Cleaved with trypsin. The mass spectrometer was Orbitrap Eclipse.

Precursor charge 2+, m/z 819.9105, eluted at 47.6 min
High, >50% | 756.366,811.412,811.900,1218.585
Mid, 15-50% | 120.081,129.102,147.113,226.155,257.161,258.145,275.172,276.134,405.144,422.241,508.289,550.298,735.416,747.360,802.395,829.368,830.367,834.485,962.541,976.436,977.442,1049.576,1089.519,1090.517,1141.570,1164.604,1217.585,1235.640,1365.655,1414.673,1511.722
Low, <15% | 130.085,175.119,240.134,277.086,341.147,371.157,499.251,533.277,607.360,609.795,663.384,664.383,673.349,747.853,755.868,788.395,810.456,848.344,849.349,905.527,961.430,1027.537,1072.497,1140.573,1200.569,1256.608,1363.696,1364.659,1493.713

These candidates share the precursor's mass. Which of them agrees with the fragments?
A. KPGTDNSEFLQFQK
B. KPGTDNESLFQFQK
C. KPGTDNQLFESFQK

Answer: A, KPGTDNSEFLQFQK.

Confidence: 0.99
Peaks accounted for: 147.113 is y1, 275.172 is y2, 422.241 is y3, 550.298 is y4, 663.384 is y5, 810.456 is y6, 1140.573 is y9, 755.868 is y13^2+, 226.155 is b2, 499.251 is b5, 829.368 is b8, 976.436 is b9, 1089.519 is b10, 1217.585 is b11, 1364.659 is b12, 129.102 is y1-H2O, 130.085 is y1-NH3, 257.161 is y2-H2O, 258.145 is y2-NH3, 533.277 is y4-NH3, 1493.713 is y13-NH3, 747.360 is y13-NH3^2+, 1072.497 is b10-NH3, 1200.569 is b11-NH3, 371.157 is internal-PGTD, 120.081 is immonium F, 830.367 is b8 iso1